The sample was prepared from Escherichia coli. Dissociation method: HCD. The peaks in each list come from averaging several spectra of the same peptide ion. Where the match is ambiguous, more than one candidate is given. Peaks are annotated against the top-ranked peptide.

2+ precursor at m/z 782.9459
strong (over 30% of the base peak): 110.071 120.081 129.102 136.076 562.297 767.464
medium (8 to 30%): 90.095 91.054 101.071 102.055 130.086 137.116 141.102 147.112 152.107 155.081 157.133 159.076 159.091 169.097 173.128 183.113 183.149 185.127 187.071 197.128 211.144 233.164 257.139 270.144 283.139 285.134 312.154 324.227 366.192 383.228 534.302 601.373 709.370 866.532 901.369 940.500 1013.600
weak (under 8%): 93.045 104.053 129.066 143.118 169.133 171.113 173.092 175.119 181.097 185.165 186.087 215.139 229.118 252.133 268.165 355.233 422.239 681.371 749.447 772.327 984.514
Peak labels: 562.297: y10++; 312.154: b3-NH3+; 709.370: b6-NH3+; 101.071: a1+; 252.133: internal-PTA-H2O; 270.144: internal-PTA; 383.228: internal-PTAI; 110.071: H immonium; 120.081: F immonium
Ranked matches: {"QISLHFVPTAILSR[-17.0265]": 0.60}